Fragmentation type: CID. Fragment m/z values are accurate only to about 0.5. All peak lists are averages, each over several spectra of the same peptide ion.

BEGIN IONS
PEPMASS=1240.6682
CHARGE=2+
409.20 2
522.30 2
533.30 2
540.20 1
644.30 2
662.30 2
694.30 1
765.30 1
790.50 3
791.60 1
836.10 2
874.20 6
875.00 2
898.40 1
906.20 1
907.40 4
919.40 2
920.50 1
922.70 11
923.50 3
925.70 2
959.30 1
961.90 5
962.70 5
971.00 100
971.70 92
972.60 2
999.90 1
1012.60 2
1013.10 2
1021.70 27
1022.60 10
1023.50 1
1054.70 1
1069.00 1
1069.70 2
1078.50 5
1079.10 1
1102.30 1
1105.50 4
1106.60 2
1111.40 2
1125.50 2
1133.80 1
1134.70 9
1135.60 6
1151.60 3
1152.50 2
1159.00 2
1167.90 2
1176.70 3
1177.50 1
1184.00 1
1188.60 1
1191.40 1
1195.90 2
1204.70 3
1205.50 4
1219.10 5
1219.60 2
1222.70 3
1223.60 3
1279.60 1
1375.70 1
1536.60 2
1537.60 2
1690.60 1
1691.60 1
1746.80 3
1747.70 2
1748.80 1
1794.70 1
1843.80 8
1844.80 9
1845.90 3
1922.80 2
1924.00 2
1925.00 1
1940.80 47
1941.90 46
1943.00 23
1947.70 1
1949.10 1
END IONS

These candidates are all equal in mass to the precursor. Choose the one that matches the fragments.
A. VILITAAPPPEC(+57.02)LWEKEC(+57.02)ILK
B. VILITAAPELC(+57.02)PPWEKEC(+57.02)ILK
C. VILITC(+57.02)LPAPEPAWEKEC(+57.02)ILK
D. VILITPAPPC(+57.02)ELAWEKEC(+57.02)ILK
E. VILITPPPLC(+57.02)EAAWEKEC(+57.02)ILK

It's E: VILITPPPLC(+57.02)EAAWEKEC(+57.02)ILK. b and y ions with a match: 20 for A, 18 for B, 19 for C, 21 for D and 24 for E.

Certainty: 99%
Fragment ions: 522.30 b5-18, 533.30 y4, 662.30 y5, 790.50 y6, 791.60 y6 13C, 919.40 y7, 920.50 y7 13C, 922.70 y15^2, 961.90 y16-18^2, 971.00 y16^2, 1012.60 y17-18^2, 1021.70 y17^2, 1078.50 y18^2, 1105.50 y8, 1106.60 y8 13C, 1134.70 y19^2, 1176.70 y9, 1177.50 y9 13C, 1375.70 b13, 1746.80 y14, 1747.70 y14 13C, 1843.80 y15, 1844.80 y15 13C, 1924.00 y16-17, 1925.00 y16-17 13C, 1940.80 y16, 1941.90 y16 13C